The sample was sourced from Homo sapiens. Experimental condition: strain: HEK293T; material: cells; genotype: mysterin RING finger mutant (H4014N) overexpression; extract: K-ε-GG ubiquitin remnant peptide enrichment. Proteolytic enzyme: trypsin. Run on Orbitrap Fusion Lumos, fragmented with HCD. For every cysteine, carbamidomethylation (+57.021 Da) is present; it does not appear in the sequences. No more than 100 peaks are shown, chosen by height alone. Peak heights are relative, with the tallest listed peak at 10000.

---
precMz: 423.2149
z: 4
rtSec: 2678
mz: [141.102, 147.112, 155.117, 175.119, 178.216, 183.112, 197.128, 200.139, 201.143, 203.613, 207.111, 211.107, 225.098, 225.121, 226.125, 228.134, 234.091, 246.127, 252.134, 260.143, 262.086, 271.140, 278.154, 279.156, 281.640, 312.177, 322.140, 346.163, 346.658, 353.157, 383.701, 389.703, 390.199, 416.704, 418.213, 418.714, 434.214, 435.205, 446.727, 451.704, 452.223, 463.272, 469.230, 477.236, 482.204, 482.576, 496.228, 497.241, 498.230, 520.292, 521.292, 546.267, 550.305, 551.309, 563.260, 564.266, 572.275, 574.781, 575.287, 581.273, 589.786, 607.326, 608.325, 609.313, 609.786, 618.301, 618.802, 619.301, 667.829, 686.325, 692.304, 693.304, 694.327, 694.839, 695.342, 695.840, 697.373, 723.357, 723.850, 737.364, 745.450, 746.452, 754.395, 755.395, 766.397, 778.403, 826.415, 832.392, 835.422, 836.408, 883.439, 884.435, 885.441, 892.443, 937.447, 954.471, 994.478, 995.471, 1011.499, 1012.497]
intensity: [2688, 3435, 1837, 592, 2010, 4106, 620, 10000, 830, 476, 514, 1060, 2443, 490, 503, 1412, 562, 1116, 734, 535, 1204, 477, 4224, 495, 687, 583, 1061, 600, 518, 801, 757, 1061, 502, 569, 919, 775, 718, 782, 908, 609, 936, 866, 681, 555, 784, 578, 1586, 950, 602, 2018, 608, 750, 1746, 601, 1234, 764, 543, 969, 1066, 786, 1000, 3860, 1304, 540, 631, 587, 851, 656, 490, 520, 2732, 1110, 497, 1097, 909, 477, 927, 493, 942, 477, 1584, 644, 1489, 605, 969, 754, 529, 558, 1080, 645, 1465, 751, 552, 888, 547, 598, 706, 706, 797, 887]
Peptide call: NIQVSHQEFSK(gg)MK
Chance of being right: 99%
Other contenders: nothing close
Modified residues: a diglycine remnant of ubiquitin on K11
Calculated mass: 1688.8304 Da
Precursor error: +0.0 ppm
Share of listed intensity explained: 43%
Backbone bonds with an ion: 11 of 12
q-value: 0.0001
Protein match: Programmed cell death 6-interacting protein (PDCD6IP, Q8WUM4)
Position in protein: 628-640
Protein's organism: Homo sapiens
Labelled peaks: 147.11 is y1 | 200.14 is a2 | 201.14 is a2 13C | 211.11 is b2-NH3 | 228.13 is b2 | 252.13 is y5³⁺ | 260.14 is y2-H2O | 278.15 is y2 | 279.16 is y2 13C | 353.16 is internal SHQ | 452.22 is internal QVSH | 482.20 is internal SHQE | 497.24 is y7-H2O²⁺ | 520.29 is y3 | 521.29 is y3 13C | 574.78 is y8²⁺ | 575.29 is y8²⁺ 13C | 607.33 is y4 | 608.33 is y4 13C | 609.79 is y9-NH3²⁺ | 618.30 is y9²⁺ | 618.80 is y9²⁺ 13C | 619.30 is y9²⁺ 13C2 | 667.83 is y10²⁺ | 723.36 is y11-NH3²⁺ | 737.36 is y5-NH3 | 754.40 is y5 | 755.40 is y5 13C | 883.44 is y6 | 884.44 is y6 13C | 885.44 is y6 13C2 | 994.48 is y7-NH3 | 1011.50 is y7 | 1012.50 is y7 13C